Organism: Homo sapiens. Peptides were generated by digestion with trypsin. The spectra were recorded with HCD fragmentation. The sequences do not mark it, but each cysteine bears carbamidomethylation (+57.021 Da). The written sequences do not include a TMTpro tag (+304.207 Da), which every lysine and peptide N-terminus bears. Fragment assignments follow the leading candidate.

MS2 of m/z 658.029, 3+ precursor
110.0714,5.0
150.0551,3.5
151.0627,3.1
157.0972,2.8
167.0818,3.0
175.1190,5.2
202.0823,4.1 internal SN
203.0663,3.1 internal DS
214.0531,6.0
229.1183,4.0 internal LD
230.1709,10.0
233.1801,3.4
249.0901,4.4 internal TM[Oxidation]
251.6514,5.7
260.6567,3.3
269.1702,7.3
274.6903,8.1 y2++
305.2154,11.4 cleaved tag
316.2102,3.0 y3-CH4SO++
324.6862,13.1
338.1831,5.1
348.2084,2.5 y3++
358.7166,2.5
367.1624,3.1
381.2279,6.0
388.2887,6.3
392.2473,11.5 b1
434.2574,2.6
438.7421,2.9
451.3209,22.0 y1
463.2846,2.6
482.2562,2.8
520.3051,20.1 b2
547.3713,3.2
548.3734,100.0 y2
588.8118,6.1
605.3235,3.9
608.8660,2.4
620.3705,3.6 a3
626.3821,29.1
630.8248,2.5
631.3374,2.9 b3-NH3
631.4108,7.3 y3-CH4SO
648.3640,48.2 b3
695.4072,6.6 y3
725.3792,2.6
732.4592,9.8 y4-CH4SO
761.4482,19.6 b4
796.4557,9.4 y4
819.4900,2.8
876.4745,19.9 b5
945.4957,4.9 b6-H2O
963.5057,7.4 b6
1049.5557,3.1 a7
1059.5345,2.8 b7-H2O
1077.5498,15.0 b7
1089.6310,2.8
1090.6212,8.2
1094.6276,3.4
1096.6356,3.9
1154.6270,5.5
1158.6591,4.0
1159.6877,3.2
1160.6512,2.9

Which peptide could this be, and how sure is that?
{"SQQLDSNVTM[Oxidation]PK": "99%"}

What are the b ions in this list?
b1, b2, b3, b4, b5, b6 and b7.

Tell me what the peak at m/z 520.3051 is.
m/z 520.3051 represents b2, namely the first 2 residues (SQ), charge 1+.

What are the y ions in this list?
y1, y2, y3 and y4.

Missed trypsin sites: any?
No missed cleavages.